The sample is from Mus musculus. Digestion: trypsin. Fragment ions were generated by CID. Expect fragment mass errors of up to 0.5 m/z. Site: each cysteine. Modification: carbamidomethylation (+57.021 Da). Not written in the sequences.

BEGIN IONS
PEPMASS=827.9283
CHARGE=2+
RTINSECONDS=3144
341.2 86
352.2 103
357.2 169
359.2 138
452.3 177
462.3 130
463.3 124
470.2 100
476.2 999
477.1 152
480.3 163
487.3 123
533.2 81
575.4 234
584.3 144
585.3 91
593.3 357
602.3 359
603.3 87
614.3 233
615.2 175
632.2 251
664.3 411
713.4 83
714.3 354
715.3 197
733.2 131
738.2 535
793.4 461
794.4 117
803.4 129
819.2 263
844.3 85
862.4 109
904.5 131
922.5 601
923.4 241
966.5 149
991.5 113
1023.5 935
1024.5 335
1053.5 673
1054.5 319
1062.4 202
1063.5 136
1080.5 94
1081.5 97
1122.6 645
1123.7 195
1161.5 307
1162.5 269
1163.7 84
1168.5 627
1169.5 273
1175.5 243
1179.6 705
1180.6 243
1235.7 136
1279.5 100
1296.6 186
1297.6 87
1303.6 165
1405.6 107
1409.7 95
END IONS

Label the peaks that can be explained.
m/z 476.2: y4
m/z 477.1: y4 iso1
m/z 533.2: b5
m/z 575.4: y5
m/z 614.3: b6-H2O
m/z 632.2: b6
m/z 803.4: y7
m/z 966.5: y8
m/z 1023.5: y9
m/z 1024.5: y9 iso1
m/z 1062.4: b10-H2O
m/z 1080.5: b10
m/z 1122.6: y10
m/z 1123.7: y10 iso1
m/z 1161.5: b11-H2O
m/z 1179.6: b11
m/z 1180.6: b11 iso1
m/z 1235.7: y11
m/z 1405.6: b13

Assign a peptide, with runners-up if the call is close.
GM(+15.99)NTLVGYDLVPEPK(+6.02)
Certainty: secure

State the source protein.
Cytochrome c oxidase subunit 5A, mitochondrial (Cox5a, P12787), residues 69 to 83.

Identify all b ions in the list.
b5, b6, b10, b11 and b13.

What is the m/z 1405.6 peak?
m/z 1405.6 corresponds to b13, i.e. the first 13 residues (GMNTLVGYDLVPE), charge 1+.